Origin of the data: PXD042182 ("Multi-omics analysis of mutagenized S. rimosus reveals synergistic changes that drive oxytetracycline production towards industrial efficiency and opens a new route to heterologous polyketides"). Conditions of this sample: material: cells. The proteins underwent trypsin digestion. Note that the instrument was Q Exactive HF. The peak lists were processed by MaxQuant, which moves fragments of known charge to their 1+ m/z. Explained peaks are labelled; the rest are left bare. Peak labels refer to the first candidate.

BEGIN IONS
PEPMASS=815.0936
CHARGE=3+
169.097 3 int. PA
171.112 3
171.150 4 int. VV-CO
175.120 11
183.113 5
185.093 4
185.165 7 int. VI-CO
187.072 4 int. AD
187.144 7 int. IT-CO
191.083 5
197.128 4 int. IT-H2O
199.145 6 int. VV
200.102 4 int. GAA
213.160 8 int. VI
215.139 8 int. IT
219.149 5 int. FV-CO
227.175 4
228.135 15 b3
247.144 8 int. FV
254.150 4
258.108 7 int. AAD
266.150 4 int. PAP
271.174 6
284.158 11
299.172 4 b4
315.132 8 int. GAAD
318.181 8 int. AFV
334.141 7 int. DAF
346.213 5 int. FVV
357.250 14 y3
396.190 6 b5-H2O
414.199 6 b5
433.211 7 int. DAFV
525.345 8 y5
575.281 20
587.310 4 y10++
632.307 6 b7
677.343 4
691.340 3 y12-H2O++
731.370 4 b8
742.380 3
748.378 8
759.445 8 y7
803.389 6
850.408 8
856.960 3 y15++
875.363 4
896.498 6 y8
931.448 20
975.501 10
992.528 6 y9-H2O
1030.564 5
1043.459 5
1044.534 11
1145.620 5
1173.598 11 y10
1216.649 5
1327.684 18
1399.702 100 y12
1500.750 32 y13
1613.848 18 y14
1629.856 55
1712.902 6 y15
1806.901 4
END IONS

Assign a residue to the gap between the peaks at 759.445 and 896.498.
The residue mass of histidine (H) is 137.059, which matches the gap of 137.053.

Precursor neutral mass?
It is 2442.259 Da, since (m/z − 1.00728) × 3 gives that value.

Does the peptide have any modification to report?
Modifications to report: none.

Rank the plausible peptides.
VGAADAFVVITPEYNHSFPAPLK, probability 99%

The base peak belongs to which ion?
m/z 1399.702 = y12; the last 12 residues (PEYNHSFPAPLK), charge 1+.

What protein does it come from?
FMN-dependent NADPH-azoreductase (azr1, A0ABY3Z1G4), residues 67 to 89.